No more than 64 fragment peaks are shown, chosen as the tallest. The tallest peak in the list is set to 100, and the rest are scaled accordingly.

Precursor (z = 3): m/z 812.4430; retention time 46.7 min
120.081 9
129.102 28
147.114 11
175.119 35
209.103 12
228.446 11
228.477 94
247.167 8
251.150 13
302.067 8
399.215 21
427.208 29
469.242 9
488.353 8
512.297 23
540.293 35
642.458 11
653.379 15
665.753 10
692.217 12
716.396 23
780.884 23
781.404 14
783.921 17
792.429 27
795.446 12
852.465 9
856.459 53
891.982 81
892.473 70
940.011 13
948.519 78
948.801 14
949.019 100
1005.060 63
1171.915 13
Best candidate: FAAHLIAGAPSEGSGALKPELSRR (90%)
Modified residues: none
Intensity explained: 63%
Bonds covered: 6 of 23
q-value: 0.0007
Measured neutral mass: 2434.307 Da
Peaks accounted for: 120.081: immonium F, 175.119: y1, 209.103: internal AH, 251.150: internal HL, 399.215: a4, 427.208: b4, 512.297: a5, 540.293: b5, 653.379: b6, 783.921: y15-NH3²⁺, 792.429: y15²⁺, 852.465: b9, 856.459: y17²⁺, 891.982: y18²⁺, 940.011: y19-NH3²⁺, 948.519: y19²⁺, 949.019: y19²⁺+i, 1005.060: y20²⁺

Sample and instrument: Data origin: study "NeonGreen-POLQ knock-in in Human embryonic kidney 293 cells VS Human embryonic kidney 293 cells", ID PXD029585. Organism(s): Homo sapiens. The sample: strain: HEK-293T; material: nuclear extract; extract: mNeonGreen-Trap immunoprecipitation. Protein digestion was performed with trypsin. Spectra were recorded on Orbitrap Exploris 480 using HCD fragmentation.